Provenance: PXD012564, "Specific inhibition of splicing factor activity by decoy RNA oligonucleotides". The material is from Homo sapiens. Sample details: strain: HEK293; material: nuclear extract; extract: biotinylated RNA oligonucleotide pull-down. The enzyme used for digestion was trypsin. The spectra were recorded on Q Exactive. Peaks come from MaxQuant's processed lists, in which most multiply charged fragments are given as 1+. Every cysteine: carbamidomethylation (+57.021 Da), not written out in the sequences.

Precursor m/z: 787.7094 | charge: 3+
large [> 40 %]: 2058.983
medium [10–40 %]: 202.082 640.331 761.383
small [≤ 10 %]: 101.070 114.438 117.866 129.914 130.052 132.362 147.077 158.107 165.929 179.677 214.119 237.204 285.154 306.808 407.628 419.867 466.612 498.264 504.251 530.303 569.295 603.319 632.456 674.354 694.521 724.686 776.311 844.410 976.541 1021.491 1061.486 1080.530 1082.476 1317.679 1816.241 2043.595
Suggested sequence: NSTPFMAEHLEETLSAVTNNR, very likely
Molecular formula: C99H157N29O36S
Error: -0.1 ppm
From protein: Eukaryotic translation initiation factor 4E transporter (EIF4ENIF1, Q9NRA8)
Protein positions: 453-473
Species: Homo sapiens
Observed mass: 2360.106 Da
Interpreted peaks: 202.082 [b2+] | 504.251 [y4+] | 603.319 [y5+] | 674.354 [y6+] | 761.383 [y7+] | 1021.491 [y18-NH3++] | 1080.530 [y19++] | 2058.983 [y18+]